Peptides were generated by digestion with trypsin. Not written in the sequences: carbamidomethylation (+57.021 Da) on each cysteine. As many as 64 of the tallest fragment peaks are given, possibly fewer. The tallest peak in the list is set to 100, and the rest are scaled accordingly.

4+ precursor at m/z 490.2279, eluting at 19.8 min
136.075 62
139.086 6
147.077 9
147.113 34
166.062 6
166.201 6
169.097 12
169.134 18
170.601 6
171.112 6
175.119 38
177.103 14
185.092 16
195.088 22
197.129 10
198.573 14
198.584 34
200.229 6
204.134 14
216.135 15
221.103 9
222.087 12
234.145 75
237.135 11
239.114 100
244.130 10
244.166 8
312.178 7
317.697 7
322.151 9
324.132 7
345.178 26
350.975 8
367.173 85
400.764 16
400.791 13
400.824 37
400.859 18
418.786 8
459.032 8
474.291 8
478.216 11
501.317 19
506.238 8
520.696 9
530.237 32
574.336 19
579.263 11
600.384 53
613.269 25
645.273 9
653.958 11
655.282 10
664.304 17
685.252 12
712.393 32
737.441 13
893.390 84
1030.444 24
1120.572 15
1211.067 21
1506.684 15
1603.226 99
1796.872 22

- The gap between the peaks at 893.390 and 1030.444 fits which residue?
  A residue mass of 137.059, that of histidine (H), matches the observed gap of 137.054.

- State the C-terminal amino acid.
  Lysine, i.e. K.

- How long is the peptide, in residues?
  The peptide has 17 residues.

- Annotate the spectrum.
  imm Y 136.075
y1 147.113
int PV-CO 169.134
int HG 195.088
int PV 197.129
y2-H2O 216.135
b2-H2O 221.103
y2 234.145
int VH 237.135
b2 239.114
int HGE 324.132
y3-H2O 345.178
b3 367.173
y4 478.216
b4 530.237
y5 579.263
b5-H2O 613.269
y8 893.390
y9 1030.444

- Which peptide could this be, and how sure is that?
  THQYTTPVHGEQTDESK
Confidence: 0.99